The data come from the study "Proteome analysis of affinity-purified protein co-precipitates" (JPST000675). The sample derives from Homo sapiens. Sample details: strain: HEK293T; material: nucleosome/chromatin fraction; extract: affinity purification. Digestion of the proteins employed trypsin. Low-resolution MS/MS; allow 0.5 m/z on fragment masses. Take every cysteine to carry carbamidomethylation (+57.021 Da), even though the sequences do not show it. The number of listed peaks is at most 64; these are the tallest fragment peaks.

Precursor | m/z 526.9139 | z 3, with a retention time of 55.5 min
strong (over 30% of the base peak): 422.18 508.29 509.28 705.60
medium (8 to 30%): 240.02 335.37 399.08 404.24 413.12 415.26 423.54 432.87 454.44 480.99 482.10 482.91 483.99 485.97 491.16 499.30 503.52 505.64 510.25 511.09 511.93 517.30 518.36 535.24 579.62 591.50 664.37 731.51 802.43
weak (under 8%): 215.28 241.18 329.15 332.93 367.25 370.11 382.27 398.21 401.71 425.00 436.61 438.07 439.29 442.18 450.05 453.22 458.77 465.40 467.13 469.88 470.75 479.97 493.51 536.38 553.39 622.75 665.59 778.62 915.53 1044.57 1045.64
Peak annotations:
* 422.18 = y3
* 664.37 = y5
* 579.62 = b10^2+
* 518.36 = y4-NH3
* 517.30 = y4-H2O
* 802.43 = b7
* 535.24 = y4
* 335.37 = y2
* 731.51 = b6
* 404.24 = y3-H2O
* 425.00 = y7^2+
* 1044.57 = b9
* 401.71 = b7^2+
* 536.38 = y4 13C
* 915.53 = b8
Sequence: EACEQLAIELSCR
Confidence in the match: 99%
Elemental formula: C63H107N19O24S2
Calculated mass: 1577.7178 Da
Error: +1.3 ppm
Intensity explained: 25%
Backbone bonds with an ion: 6 of 12
Protein: ATP-dependent DNA helicase Q5 (RECQL5, O94762)
Protein positions: 270-282
Taxon: Homo sapiens
Residues whose order the peaks leave open: E1-L6, C12-R13